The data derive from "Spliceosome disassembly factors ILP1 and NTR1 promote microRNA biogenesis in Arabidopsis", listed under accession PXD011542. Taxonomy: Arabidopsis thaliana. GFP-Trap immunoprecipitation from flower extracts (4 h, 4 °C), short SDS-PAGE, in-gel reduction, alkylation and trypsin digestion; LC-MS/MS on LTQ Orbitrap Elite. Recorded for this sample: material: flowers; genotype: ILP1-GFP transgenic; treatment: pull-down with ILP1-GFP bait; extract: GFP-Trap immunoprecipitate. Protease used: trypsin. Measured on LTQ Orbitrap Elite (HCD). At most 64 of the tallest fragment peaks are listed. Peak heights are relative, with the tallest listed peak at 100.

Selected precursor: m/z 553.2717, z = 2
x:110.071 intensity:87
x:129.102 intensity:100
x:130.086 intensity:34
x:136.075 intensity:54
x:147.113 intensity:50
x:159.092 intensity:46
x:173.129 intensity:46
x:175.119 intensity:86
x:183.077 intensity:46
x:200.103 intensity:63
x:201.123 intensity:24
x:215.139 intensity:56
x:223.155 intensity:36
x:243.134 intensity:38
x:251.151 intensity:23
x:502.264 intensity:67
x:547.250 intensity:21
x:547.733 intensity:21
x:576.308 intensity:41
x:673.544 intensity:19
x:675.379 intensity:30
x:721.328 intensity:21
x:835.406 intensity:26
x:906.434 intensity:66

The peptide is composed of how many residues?
A total of 11 residues.

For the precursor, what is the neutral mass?
Neutral mass: 1104.529 Da; formula: (m/z − 1.00728) × 2.

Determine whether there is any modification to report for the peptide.
Yes. To report: carbamidomethylation on C4.

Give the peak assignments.
175.12 -> y1, 576.31 -> y6, 675.38 -> y7, 835.41 -> y8, 906.43 -> y9, 200.10 -> b2, 502.26 -> y5-NH3, 183.08 -> b2-NH3

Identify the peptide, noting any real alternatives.
AQAC[Carbamidomethyl]VGGTSVR (0.99)

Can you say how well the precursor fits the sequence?
Calculation gives m/z 553.2746, hence an error of -5.2 ppm.

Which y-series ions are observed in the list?
y1, y6, y7, y8 and y9.